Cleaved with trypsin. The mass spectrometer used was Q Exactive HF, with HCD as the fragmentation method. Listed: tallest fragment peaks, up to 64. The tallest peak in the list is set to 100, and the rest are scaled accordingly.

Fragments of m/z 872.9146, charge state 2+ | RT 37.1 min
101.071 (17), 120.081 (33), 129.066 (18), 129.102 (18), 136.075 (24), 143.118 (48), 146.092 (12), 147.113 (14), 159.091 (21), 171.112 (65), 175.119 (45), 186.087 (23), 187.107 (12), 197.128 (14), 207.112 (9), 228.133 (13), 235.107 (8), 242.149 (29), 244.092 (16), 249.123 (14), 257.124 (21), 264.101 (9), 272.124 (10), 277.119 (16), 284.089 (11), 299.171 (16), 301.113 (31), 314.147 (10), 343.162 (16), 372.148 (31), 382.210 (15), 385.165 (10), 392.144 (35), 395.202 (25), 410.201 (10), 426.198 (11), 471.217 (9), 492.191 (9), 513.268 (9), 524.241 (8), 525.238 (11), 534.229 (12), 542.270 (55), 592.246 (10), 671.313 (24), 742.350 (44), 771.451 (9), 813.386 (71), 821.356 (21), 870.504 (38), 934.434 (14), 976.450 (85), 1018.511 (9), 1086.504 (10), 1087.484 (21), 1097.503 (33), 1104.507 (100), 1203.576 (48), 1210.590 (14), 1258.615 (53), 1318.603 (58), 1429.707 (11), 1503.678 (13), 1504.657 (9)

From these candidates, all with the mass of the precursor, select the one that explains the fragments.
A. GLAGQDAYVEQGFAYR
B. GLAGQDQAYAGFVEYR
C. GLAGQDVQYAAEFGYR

Answer: C, GLAGQDVQYAAEFGYR. Ion matches (b and y): 7 for A, 7 for B and 13 for C.

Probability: 0.99
Peaks accounted for: immonium Q at 101.07; immonium F at 120.08; int. AG at 129.07; immonium Y at 136.08; a2 at 143.12; b2 at 171.11; y1 at 175.12; int. GQ at 186.09; int. YA-CO at 207.11; int. VQ at 228.13; int. YA at 235.11; b3 at 242.15; int. QD at 244.09; int. EF-CO at 249.12; int. AGQ at 257.12; int. AAE at 272.12; int. EF at 277.12; b4 at 299.17; int. GQD at 301.11; int. QDV at 343.16; int. AGQD at 372.15; y3 at 395.20; b5-NH3 at 410.20; int. QDVQ at 471.22; b6-H2O at 524.24; y4 at 542.27; y5 at 671.31; y6 at 742.35; y7 at 813.39; y8 at 976.45; y9-H2O at 1086.50; y9-NH3 at 1087.48; y9 at 1104.51; y11 at 1318.60; y13 at 1503.68